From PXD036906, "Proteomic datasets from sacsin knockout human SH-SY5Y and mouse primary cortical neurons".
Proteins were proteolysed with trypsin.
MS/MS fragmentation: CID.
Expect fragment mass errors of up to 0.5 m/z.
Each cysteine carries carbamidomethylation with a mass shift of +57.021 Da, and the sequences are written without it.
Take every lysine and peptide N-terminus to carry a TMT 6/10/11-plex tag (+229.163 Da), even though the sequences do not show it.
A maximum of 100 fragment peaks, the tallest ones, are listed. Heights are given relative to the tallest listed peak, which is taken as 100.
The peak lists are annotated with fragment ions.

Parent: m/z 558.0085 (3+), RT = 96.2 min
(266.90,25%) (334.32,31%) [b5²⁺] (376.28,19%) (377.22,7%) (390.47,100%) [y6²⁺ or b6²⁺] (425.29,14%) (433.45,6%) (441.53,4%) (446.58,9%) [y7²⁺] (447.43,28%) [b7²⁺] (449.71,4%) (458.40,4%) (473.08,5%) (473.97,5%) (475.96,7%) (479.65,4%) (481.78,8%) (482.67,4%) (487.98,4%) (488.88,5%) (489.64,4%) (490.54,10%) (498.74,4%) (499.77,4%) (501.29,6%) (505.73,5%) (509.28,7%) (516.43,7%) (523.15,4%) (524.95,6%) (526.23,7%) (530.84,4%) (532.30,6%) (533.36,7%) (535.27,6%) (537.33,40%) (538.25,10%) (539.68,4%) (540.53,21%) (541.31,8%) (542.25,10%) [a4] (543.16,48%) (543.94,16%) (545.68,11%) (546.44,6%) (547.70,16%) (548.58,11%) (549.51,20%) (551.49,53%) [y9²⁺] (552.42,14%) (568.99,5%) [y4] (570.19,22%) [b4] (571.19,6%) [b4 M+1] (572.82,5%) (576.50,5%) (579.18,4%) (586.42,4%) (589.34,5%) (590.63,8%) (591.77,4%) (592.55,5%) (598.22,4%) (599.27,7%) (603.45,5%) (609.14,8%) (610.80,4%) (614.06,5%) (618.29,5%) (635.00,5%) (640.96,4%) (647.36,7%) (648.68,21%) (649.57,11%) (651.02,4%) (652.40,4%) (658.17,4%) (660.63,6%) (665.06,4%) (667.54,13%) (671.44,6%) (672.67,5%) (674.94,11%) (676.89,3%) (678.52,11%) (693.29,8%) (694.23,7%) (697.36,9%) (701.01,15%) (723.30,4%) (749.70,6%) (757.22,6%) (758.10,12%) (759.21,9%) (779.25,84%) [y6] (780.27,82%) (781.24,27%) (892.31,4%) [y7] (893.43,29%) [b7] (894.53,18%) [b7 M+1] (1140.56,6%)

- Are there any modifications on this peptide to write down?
  Modifications to report: none.

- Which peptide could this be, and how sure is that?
  IGGLPLIPIQHER (probable)